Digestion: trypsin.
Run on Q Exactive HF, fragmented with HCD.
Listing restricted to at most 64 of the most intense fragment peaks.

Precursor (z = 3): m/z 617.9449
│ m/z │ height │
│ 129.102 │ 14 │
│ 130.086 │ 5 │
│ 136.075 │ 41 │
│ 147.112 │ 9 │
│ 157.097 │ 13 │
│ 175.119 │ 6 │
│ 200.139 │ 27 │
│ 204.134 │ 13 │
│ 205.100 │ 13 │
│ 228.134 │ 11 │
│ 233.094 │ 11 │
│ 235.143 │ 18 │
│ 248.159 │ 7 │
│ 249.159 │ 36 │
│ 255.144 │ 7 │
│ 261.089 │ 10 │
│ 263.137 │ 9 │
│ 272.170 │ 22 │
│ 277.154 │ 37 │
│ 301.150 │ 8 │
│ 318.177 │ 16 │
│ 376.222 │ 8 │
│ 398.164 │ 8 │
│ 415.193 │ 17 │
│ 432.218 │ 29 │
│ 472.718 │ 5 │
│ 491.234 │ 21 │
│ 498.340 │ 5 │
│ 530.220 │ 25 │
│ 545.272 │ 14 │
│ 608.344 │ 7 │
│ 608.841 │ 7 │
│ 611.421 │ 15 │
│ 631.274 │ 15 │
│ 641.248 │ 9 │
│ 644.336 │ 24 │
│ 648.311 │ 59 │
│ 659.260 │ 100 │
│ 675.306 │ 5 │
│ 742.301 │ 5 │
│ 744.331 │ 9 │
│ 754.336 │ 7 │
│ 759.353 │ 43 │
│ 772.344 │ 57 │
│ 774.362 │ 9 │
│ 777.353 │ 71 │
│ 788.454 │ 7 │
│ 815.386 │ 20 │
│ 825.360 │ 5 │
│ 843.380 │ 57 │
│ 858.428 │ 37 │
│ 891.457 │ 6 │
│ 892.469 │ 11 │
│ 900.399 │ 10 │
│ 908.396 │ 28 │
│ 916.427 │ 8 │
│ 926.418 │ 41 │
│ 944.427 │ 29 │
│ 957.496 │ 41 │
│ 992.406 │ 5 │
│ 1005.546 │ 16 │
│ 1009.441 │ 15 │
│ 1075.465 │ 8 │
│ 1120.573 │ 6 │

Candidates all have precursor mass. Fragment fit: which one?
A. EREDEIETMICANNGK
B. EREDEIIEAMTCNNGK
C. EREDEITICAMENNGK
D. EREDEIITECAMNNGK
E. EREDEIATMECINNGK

E, EREDEIATMECINNGK. Match counts for b and y ions: 8 for A, 8 for B, 8 for C, 8 for D and 16 for E.

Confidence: 0.99
Assignments: 129.10 [y1-H2O]; 130.09 [y1-NH3]; 147.11 [y1]; 200.14 [int IN-CO]; 204.13 [y2]; 205.10 [int TM-CO]; 228.13 [int IN]; 233.09 [int TM]; 261.09 [int ME]; 301.15 [y3-NH3]; 318.18 [y3]; 398.16 [b3-NH3]; 415.19 [b3]; 432.22 [y4]; 472.72 [b8 2+]; 530.22 [b4]; 641.25 [b5-H2O]; 648.31 [y6]; 659.26 [b5]; 754.34 [b6-H2O]; 772.34 [b6]; 777.35 [y7]; 815.39 [a7]; 843.38 [b7]; 908.40 [y8]; 926.42 [b8-H2O]; 944.43 [b8]; 992.41 [y9-NH3]; 1009.44 [y9]; 1075.47 [b9]
Another precursor seems to contribute: IYVVDVGSEPR, 2+, precursor 617.33. Ions: 175.12 [y1]; 272.17 [y2]; 277.15 [b2]; 376.22 [b3]; 644.34 [y6]; 858.43 [y8]; 957.50 [y9]